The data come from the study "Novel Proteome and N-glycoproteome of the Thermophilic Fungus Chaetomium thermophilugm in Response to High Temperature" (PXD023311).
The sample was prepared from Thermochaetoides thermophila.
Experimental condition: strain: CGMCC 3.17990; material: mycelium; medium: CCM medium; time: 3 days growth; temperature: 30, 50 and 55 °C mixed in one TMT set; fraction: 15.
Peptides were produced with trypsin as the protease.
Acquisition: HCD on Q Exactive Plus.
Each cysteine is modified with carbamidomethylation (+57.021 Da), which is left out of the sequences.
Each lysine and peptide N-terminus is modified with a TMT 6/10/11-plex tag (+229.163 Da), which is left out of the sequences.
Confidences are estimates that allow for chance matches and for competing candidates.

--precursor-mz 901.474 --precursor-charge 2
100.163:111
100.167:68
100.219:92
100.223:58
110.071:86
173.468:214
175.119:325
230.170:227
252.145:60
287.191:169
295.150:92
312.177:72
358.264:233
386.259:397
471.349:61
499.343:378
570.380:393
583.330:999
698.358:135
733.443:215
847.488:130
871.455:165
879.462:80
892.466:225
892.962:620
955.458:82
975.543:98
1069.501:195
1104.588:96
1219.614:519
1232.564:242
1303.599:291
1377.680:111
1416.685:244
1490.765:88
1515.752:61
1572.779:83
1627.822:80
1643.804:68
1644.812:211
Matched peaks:
- imm(H), 110.071
- y(1), 175.119
- tag ion, 230.170
- b(1), 287.191
- y(2)-NH3, 295.150
- y(2), 312.177
- a(2), 358.264
- b(2), 386.259
- a(3), 471.349
- b(3), 499.343
- b(4), 570.380
- y(5), 583.330
- y(6), 698.358
- b(5), 733.443
- b(6), 847.488
- parent-H2O²⁺, 892.466
- parent-NH3²⁺, 892.962
- y(8), 955.458
- b(7), 975.543
- y(9), 1069.501
- b(8), 1104.588
- b(9), 1219.614
- y(10), 1232.564
- y(11), 1303.599
- b(11), 1377.680
- y(12), 1416.685
- b(12), 1490.765
- y(13), 1515.752
- b(13), 1627.822
Call: GVLAYNQEDGTLHR 99%
PTMs: only the fixed ones
Molecular formula: C75[13C]4H125N22[15N]O25
Calculated monoisotopic mass: 1800.9322 Da
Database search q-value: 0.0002
Taxon: Chaetomium thermophilum
Precursor neutral mass: 1800.933 Da